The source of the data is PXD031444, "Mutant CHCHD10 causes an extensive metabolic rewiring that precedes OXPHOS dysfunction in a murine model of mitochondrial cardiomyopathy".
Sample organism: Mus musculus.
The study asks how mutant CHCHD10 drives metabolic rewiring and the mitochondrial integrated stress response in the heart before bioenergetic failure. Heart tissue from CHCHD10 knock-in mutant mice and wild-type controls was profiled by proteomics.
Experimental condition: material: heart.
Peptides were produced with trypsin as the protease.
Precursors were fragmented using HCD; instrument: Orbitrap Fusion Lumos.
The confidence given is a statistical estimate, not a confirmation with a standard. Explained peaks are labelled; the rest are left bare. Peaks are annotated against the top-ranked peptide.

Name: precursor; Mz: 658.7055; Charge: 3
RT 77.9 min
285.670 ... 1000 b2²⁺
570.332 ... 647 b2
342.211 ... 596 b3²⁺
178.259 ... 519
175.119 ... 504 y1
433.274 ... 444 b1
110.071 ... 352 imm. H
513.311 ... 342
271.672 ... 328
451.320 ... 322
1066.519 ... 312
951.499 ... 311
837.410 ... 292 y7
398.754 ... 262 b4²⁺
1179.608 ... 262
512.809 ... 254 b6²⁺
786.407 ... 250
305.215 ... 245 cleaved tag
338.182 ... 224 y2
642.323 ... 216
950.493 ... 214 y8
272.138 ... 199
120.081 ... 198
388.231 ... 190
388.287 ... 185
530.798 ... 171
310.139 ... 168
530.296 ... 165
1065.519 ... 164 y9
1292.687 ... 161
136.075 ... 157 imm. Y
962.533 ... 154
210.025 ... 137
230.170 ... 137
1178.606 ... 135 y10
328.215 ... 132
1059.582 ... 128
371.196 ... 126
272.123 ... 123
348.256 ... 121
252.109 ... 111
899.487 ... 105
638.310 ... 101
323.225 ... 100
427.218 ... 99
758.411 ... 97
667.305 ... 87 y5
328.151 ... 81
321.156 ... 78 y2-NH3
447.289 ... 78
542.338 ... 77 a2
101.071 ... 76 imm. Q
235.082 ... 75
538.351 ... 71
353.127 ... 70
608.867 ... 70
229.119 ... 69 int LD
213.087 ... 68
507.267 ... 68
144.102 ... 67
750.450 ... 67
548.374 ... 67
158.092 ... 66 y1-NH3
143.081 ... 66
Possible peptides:
1) (tmtpro)-QHLLLDLGLEAEYR: 0.99
PTMs: a TMTpro tag on the N-terminus
Calculated mass: 1973.0907 Da
Precursor error: +2.0 ppm
Bond coverage: 10 of 13
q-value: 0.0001
Source protein: Xaa-Pro aminopeptidase 1 (Xpnpep1, Q6P1B1)
Position in protein: 249-262
Protein's organism: Mus musculus
Neutral mass: 1973.095 Da
Residues the ladder does not order: G8-L9, E10-E12